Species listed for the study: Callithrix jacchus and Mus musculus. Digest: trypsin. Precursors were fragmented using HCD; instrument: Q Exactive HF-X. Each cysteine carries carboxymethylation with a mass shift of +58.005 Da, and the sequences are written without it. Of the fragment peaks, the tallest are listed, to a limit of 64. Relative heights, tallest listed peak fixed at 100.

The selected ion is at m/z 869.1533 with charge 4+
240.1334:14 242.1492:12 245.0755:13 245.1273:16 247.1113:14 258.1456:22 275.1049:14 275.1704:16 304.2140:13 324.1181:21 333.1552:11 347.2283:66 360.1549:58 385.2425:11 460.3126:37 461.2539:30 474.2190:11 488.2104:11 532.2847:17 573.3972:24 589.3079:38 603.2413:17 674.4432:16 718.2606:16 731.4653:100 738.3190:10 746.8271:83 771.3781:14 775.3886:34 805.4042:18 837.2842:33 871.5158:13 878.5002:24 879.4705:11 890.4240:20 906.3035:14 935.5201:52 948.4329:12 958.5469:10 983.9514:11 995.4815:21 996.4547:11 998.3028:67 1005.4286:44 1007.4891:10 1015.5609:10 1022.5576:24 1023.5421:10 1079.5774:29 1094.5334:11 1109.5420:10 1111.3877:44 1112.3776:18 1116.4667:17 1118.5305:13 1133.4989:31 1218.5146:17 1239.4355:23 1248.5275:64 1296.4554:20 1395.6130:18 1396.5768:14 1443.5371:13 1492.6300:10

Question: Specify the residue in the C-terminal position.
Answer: Lysine [K].

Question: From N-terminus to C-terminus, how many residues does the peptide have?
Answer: 33 amino acid residues.

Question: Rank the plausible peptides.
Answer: KESESCDCLQGFQLTHSLGGGTGSGM[Oxidation]GTLLISK
Chance of being right: 99%
Runners-up: none close

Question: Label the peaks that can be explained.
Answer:
347.2283,y3
460.3126,y4
573.3972,y5
674.4432,y6
731.4653,y7
878.5002,y8
935.5201,y9
1022.5576,y10
1079.5774,y11
258.1456,b2
474.2190,b4
837.2842,b7
998.3028,b8
1111.3877,b9
1239.4355,b10
1296.4554,b11
1443.5371,b12
240.1334,b2-H2O
242.1492,internal-LQ
247.1113,internal-CL-CO
275.1049,internal-CL
333.1552,internal-QGF
385.2425,internal-GTLL

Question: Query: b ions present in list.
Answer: b2, b4, b7, b8, b9, b10, b11 and b12.

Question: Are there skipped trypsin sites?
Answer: No cut occurred after K1, so the count is 1.

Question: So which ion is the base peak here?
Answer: m/z 731.4653, ion y7, the last 7 residues (GTLLISK), charge 1+.

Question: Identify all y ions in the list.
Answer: y3, y4, y5, y6, y7, y8, y9, y10 and y11.